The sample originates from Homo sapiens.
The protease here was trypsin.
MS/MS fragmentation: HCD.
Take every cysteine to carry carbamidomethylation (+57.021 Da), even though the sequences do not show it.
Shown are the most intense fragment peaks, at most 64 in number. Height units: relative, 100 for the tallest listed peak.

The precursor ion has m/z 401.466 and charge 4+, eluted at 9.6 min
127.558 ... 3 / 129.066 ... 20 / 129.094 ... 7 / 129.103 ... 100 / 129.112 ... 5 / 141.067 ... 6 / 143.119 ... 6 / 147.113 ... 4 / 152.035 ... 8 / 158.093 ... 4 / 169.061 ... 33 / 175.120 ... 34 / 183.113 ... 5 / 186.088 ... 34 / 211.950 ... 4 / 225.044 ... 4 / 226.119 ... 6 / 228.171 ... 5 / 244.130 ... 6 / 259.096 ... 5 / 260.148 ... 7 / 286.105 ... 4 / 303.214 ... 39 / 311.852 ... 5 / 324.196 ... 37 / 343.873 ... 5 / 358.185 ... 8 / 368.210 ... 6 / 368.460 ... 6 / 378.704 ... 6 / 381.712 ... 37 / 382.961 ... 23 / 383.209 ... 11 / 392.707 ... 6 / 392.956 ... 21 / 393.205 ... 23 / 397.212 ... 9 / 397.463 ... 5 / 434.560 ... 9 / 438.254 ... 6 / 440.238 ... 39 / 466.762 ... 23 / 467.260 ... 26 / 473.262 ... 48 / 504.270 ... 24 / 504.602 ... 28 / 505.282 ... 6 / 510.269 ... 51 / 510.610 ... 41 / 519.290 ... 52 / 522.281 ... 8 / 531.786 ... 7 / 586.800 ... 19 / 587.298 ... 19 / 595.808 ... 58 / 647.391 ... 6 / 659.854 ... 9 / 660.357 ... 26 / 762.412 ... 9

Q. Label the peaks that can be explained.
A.
175.12,y1
303.21,y2
519.29,y4
260.15,y4++
647.39,y5
324.20,y5++
762.41,y6
381.71,y6++
438.25,y7++
466.76,y8++
595.81,y10++
659.85,y11++
440.24,y11+++
473.26,y12+++
186.09,b2
522.28,y9-H2O++
586.80,y10-H2O++
587.30,y10-NH3++
169.06,b2-NH3
158.09,a2
397.21,p-NH3++++
228.17,int(VK)
244.13,int(N(+0.98)K)
397.46,p-NH3++++ isotope
467.26,y8++ isotope

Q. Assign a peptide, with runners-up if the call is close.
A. GQVKEEGIN(+0.98)KSEKR
Match confidence: 99%

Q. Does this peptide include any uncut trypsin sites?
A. 3: after K4, K10 and K13.

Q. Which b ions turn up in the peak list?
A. b2.

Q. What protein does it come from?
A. Poly [ADP-ribose] polymerase 1 (PARP1, P09874), residues 509 to 522.